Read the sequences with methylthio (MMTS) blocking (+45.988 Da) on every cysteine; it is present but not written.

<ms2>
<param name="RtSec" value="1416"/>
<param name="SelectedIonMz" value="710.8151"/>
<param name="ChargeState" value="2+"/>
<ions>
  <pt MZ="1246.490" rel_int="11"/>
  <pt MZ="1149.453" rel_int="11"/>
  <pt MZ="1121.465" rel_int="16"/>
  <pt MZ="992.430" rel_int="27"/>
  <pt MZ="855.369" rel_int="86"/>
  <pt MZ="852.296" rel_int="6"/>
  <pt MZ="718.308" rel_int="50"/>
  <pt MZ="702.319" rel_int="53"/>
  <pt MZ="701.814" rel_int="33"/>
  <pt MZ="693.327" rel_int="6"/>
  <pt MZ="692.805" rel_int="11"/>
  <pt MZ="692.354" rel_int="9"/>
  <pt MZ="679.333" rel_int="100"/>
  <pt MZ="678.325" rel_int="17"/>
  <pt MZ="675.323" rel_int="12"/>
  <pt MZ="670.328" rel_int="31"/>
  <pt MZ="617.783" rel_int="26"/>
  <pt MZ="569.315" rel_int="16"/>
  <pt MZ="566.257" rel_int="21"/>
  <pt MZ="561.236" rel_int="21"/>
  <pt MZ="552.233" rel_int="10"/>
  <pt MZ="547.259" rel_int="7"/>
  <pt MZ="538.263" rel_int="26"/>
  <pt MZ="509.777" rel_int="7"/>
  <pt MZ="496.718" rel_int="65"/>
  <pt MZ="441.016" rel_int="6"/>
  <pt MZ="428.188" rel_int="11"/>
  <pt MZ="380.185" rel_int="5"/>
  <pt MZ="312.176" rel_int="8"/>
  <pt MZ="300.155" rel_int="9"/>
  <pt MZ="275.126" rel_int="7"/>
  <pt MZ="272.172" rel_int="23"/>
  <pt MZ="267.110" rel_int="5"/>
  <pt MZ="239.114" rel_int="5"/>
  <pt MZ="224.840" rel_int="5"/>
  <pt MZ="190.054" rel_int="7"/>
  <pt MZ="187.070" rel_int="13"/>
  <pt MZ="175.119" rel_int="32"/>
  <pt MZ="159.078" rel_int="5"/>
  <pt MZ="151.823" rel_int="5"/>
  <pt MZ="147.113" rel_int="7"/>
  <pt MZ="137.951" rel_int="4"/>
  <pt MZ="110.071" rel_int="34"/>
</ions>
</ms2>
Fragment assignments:
ion	m/z
immonium H	110.07
a2	159.08
y1	175.12
b2	187.07
internal-EH-CO	239.11
internal-EH	267.11
internal-HH	275.13
b3	300.16
y2	312.18
y7++	428.19
y8++	496.72
a5	538.26
y9-H2O++	552.23
y9++	561.24
b5	566.26
y5	569.32
y10++	617.78
prec-H2O++	701.81
prec-H2O++ isotope	702.32
y6	718.31
b7	852.30
y7	855.37
y8	992.43
y9	1121.47
b11	1246.49
ID: GEIEHHCSGLHR
Probability: 99%
Next best: none found
Molecular formula: C57H89N21O18S2 | Error: +1.4 ppm | Matched intensity: 69% | Bond coverage: 8 of 11 | Precursor neutral mass: 1419.616 Da

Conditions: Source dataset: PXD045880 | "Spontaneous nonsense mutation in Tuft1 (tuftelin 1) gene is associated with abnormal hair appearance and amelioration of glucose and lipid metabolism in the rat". Derived from Rattus norvegicus. Recorded for this sample: strain: BXH6 recombinant inbred; material: liver; genotype: Tuft1 nonsense mutant. Enzymatic digestion was performed using trypsin. These are HCD spectra acquired on Orbitrap Exploris 480.